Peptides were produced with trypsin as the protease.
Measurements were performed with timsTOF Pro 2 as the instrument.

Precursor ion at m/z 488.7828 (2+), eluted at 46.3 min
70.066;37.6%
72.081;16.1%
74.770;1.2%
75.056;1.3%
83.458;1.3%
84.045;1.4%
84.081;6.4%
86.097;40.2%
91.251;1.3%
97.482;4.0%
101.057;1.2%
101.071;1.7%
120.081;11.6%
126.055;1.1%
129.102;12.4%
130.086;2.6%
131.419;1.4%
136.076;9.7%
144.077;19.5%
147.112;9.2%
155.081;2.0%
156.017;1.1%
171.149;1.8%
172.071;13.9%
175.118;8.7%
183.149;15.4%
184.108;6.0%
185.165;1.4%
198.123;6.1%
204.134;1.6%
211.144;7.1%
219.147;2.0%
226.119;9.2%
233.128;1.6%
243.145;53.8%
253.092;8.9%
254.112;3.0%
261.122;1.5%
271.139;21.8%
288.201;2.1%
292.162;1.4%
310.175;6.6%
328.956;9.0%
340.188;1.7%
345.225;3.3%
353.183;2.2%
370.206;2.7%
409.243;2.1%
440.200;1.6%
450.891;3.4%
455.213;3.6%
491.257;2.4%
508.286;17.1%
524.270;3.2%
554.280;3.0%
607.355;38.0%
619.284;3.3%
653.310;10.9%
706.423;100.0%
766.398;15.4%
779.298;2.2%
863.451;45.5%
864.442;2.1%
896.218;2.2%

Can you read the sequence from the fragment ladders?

For the precursor at m/z 488.7828 in charge state 2+, the neutral mass is 975.551 Da.

y ladder from the C-terminus, baseline water + proton = 19.018:
y1 175.118: +156.100 = R
y2 288.201: +113.083 = L/I
y3 345.225: +57.024 = G
y4 508.286: +163.061 = Y
y5 607.355: +99.069 = V
y6 706.423: +99.068 = V
Spacing between the final y ion and MH+: 270.14 = a gap that fits N + R (order open)

Starting from a proton (1.007), the b series reads from the N-terminus:
b1 172.071: +171.064 = N with the terminal +57.02
b2 271.139: +99.068 = V
b3 370.206: +99.067 = V

The peptide assignment is [Carbamidomethyl]-NVVVYGLR, for which the calculated mass is 975.550 Da. Note that the steps do not separate L from I.

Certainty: 85%
Fragment assignments:
imm(V): 72.081
imm(L/I): 86.097
imm(Y): 136.076
a(1): 144.077
b(1): 172.071
y(1): 175.118
a(2): 243.145
b(2)-NH3: 254.112
b(2): 271.139
y(2): 288.201
y(3): 345.225
b(3)-NH3: 353.183
b(3): 370.206
y(4)-NH3: 491.257
y(4): 508.286
y(5): 607.355
y(6): 706.423